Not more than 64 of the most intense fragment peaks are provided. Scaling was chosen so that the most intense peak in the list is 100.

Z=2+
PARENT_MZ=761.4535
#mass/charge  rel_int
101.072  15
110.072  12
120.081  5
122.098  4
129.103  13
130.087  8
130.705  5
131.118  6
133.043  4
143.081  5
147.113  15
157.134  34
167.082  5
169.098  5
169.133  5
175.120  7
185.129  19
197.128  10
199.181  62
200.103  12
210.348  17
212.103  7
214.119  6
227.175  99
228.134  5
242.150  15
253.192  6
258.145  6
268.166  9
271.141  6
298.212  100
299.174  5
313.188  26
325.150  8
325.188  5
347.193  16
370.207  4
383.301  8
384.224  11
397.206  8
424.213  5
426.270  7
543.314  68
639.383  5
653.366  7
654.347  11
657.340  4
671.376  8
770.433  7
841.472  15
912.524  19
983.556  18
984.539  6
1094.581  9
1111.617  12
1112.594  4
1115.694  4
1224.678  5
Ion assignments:
101.07 → immonium Q
129.10 → y1-H2O
130.09 → y1-NH3
143.08 → internal-AA
147.11 → y1
157.13 → internal-LA-CO
169.13 → internal-PV-CO
185.13 → internal-LA
197.13 → internal-PV
199.18 → a2
200.10 → internal-QA
214.12 → internal-AAA
227.18 → b2
228.13 → internal-VQ
242.15 → internal-IQ
258.15 → y2-H2O
268.17 → internal-PVA
271.14 → internal-QAA
298.21 → b3
299.17 → internal-AVQ
313.19 → internal-AIQ
325.19 → internal-VQP
347.19 → y3
370.21 → internal-AAVQ
384.22 → internal-AIQA
397.21 → internal-PVAE
426.27 → internal-LAIQ
543.31 → y5
653.37 → y6-H2O
654.35 → y6-NH3
671.38 → y6
770.43 → y7
841.47 → y8
912.52 → y9
983.56 → y10
1094.58 → y11-NH3
1111.62 → y11
1224.68 → y12
Candidates:
1. LLAIQAAAVQPVAEK (99%)
Modifications: none; Elemental formula: C69H120N18O20; Calculated mass: 1520.8926 Da; Error: -0.1 ppm; Explained intensity: 85%; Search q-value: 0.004; Termini: one end was not made by the enzyme

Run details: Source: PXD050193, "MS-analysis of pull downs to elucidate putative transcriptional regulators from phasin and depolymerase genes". Species sampled: Cupriavidus necator H16. Biotinylated promoter DNA on streptavidin magnetic beads pulled down proteins from French-press lysates. Eluates were separated by SDS-PAGE, then in-gel reduced, alkylated and trypsin-digested, and desalted on C18 StageTips. Analysis used a 50 cm C18 nanoLC column on a Q Exactive HF, DDA top10 HCD. Sample details: strain: Re2058/pCB113 (derived from H16); material: promoter pull-down eluate from crude protein extract; medium: mineral salts medium with canola oil and urea; treatment: promoter DNA pull-down. Enzyme used for proteolysis: trypsin. Spectra from Q Exactive HF. Processing: isotope clusters collapsed and converted to charge 1; other peaks left as measured.